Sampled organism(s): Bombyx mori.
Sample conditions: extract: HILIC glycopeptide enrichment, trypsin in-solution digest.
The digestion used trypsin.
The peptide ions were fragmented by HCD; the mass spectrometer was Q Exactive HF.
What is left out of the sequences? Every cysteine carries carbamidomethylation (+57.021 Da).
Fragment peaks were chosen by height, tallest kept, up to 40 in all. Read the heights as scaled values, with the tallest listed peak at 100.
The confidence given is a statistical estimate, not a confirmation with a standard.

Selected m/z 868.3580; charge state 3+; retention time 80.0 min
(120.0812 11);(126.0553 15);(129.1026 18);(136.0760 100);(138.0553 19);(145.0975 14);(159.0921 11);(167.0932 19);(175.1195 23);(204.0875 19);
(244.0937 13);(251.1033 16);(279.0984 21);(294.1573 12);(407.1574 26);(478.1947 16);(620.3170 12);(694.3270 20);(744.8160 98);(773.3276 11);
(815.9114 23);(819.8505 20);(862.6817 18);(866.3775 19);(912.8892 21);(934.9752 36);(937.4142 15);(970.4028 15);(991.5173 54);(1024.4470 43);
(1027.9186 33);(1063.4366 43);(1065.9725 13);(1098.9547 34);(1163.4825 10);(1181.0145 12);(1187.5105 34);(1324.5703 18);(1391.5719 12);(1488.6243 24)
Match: YDQAADDWGEQHYSAGDNNYQR
How sure: confident, 99%
Close rivals: none close
PTMs: none | Chemical formula: C110H147N33O42 | Precursor mass error: +5.4 ppm | Intensity explained: 56% | Species: Bombyx mori
Labelled peaks:
immonium Y 136.0760
immonium W 159.0921
y1 175.1195
internal-DQ 244.0937
a2 251.1033
b2 279.0984
b3 407.1574
b4 478.1947
y5 694.3270
y14(2+) 819.8505
p-NH3(3+) 862.6817
y7 866.3775
y15(2+) 912.8892
y8 937.4142
y16(2+) 970.4028
y9 1024.4470
y17(2+) 1027.9186
y18(2+) 1063.4366
y19(2+) 1098.9547
y10 1187.5105
y11 1324.5703